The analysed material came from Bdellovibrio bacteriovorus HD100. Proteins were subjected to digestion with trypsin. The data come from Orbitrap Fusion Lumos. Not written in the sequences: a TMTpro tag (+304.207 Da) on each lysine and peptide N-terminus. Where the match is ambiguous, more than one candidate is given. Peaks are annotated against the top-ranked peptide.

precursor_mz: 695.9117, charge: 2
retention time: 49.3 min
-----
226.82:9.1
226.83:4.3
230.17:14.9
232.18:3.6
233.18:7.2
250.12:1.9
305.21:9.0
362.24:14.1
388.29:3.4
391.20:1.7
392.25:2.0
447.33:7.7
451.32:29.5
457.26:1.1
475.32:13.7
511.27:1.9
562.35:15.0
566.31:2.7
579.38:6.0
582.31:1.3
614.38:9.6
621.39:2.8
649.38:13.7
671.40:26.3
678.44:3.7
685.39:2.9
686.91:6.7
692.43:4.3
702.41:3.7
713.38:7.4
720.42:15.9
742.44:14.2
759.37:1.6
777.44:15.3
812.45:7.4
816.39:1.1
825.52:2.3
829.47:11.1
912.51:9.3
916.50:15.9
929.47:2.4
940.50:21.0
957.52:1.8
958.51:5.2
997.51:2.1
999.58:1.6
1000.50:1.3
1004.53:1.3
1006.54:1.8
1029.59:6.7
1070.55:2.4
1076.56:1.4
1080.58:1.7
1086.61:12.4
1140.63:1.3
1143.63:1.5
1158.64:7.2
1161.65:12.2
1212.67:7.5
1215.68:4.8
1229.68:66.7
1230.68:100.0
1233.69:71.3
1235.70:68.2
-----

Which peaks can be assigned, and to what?
- 451.32: y1
- 614.38: y2
- 671.40: y3
- 742.44: y4
- 829.47: y5
- 916.50: y6
- 1029.59: y7
- 362.24: b1
- 475.32: b2
- 562.35: b3
- 649.38: b4
- 720.42: b5
- 777.44: b6
- 940.50: b7
- 812.45: y5-NH3
- 702.41: b5-H2O
- 447.33: a2
- 621.39: a4
- 692.43: a5
- 912.51: a7
- 686.91: precursor-H2O++
- 305.21: intact tag

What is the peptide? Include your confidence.
GLSSAGYK
Confidence: secure
Runners-up: nothing close

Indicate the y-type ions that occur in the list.
y1, y2, y3, y4, y5, y6 and y7.

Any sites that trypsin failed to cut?
Zero missed sites.

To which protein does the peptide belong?
UDP-N-acetylmuramoyl-tripeptide--D-alanyl-D-alanine ligase (murF, Q6MIF5), residues 413 to 420.

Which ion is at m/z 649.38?
m/z 649.38 is assigned as b4, that is, the first 4 residues (GLSS), charge 1+.